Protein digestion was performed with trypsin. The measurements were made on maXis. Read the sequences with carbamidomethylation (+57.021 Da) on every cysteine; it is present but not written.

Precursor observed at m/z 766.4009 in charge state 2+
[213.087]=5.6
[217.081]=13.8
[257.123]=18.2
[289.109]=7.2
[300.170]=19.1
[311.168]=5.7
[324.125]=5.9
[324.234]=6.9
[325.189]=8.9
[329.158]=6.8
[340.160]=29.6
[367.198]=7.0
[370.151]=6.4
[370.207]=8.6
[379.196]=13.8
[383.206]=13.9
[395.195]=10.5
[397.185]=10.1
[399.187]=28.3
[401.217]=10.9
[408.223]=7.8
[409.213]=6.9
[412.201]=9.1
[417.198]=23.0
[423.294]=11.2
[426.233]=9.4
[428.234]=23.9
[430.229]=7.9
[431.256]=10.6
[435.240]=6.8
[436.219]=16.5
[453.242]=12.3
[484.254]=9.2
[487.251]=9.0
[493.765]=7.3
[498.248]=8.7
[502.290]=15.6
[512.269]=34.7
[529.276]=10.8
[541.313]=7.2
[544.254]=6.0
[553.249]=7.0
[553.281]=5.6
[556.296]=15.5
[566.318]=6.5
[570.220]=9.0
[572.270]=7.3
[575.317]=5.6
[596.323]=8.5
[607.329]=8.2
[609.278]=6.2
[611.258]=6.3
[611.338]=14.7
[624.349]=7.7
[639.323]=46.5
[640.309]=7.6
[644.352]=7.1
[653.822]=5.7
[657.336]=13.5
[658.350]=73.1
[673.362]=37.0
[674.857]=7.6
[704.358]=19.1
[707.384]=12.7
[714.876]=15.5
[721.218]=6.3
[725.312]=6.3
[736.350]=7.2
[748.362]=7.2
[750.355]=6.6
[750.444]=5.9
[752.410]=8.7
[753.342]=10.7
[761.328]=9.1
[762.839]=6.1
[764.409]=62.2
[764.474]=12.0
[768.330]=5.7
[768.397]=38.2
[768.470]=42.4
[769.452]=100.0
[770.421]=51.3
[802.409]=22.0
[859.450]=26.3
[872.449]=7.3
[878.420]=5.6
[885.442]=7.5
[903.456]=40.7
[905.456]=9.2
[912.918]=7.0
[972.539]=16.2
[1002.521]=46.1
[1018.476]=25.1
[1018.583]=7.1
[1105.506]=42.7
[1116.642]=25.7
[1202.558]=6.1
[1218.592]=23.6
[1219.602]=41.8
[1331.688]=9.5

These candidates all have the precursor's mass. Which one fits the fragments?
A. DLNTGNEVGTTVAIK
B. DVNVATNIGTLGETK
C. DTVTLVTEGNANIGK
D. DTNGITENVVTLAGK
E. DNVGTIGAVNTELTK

C. b and y ions with a match: 0 for A, 0 for B, 9 for C, 1 for D and 0 for E.

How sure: almost certain, 99%
Ions assigned: 217.081 is b2; 399.187 is b4-18; 417.198 is b4; 431.256 is y4; 502.290 is y5; 512.269 is b5-18; 611.338 is b6-18; 673.362 is y7; 802.409 is y8; 859.450 is b8; 885.442 is y9-18; 903.456 is y9; 1002.521 is y10